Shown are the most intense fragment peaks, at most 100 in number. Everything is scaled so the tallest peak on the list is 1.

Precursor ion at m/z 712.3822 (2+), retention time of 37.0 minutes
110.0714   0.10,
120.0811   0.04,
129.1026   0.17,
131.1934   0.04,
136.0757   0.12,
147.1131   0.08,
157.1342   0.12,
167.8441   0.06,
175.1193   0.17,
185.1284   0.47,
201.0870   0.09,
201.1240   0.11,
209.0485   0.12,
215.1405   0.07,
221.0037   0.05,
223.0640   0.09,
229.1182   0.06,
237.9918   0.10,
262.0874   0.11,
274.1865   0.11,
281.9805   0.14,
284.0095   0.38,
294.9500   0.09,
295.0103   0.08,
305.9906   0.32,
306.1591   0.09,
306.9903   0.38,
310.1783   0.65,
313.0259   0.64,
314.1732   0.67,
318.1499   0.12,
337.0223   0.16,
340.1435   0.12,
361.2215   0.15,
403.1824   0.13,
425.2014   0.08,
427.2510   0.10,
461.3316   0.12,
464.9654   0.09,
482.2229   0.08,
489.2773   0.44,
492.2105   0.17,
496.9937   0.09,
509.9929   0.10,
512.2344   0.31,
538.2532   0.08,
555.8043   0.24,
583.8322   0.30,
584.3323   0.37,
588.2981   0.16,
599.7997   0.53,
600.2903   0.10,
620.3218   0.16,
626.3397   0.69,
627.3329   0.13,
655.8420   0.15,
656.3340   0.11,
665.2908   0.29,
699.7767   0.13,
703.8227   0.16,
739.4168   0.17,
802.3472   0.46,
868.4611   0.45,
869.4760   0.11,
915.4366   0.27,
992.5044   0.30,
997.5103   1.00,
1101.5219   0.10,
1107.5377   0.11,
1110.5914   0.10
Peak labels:
* 997.5103 = y8
* 626.3397 = y5
* 314.1732 = b3
* 185.1284 = b2
* 868.4611 = y7
* 489.2773 = y4
* 555.8043 = y9++
* 739.4168 = y6
* 175.1193 = y1
* 620.3218 = y10++
* 361.2215 = y3
* 655.8420 = y11++
* 157.1342 = a2
* 274.1865 = y2
* 427.2510 = b4
* 1110.5914 = y9
* 110.0714 = imm. H
Candidate sequences:
- LAEIQ[+0.9840]ELHQSVR: 0.99
PTMs: deamidation on Q5
Molecular formula: C61H102N18O21
Theoretical neutral mass: 1422.7467 Da
Error: +2.2 ppm
Source protein: Coiled-coil domain-containing protein 22 (CCDC22, O60826)
Protein's organism: Homo sapiens

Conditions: Origin (species): Homo sapiens. Proteins were subjected to digestion with trypsin. Precursor fragmentation: HCD.